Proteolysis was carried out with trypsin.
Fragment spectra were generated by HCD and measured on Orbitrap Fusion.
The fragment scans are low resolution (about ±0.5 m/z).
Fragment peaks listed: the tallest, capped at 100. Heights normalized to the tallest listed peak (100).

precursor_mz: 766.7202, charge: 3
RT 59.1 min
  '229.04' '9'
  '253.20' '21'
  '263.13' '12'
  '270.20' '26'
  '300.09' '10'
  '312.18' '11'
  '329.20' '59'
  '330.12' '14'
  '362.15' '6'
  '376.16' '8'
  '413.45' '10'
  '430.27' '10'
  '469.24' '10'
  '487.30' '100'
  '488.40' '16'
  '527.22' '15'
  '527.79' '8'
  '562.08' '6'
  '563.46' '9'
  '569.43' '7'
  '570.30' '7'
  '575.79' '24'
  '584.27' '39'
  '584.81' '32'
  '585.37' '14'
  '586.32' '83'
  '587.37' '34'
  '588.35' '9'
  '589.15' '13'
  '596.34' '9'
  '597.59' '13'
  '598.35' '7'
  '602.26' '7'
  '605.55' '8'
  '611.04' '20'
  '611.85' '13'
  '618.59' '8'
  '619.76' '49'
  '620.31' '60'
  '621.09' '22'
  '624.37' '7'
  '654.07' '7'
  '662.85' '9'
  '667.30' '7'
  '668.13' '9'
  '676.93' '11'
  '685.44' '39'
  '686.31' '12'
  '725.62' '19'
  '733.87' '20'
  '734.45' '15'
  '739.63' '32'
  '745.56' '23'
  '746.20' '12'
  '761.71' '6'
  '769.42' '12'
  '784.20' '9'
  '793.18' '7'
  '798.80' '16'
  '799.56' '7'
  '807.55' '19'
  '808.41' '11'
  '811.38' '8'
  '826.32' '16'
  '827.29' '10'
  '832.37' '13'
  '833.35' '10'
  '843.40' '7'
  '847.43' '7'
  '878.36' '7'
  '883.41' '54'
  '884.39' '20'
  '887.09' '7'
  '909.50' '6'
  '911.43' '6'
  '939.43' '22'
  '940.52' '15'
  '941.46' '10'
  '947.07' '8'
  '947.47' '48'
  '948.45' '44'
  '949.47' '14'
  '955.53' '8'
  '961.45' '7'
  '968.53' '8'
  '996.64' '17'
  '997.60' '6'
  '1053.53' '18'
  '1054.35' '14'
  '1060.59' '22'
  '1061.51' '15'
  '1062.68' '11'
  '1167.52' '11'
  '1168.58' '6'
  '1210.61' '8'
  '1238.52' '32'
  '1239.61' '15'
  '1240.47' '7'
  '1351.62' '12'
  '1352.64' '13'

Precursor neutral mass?
Subtract 1.00728 from the m/z and multiply the result by 3: 2297.139 Da.

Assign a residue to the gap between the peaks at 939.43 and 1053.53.
The difference is 114.10, which corresponds to asparagine (N), residue mass 114.04.

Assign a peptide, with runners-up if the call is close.
IRPQEDSLNNAIDM[+15.9949]VVGTPGR
Estimated probability: 99%
Competing matches: nothing close

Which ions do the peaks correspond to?
253.20 → b2-NH3
270.20 → b2
312.18 → y3-NH3
329.20 → y3
430.27 → y4
469.24 → y5-H2O
487.30 → y5
488.40 → y5 M+1
527.22 → b9²⁺
584.27 → b10²⁺
586.32 → y6
587.37 → y6 M+1
596.34 → a5
611.04 → b11-H2O²⁺
619.76 → b11²⁺
624.37 → b5
685.44 → y7
686.31 → y7 M+1
733.87 → b13²⁺
807.55 → b14²⁺
826.32 → b7
827.29 → b7 M+1
832.37 → y8
939.43 → b8
940.52 → b8 M+1
947.47 → y9
1053.53 → b9
1054.35 → b9 M+1
1060.59 → y10
1061.51 → y10 M+1
1167.52 → b10
1168.58 → b10 M+1
1238.52 → b11
1239.61 → b11 M+1
1351.62 → b12
1352.64 → b12 M+1

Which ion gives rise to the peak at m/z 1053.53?
What appears at m/z 1053.53 is b9, namely the first 9 residues (IRPQEDSLN), charge 1+.

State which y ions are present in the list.
y3, y4, y5, y6, y7, y8, y9 and y10.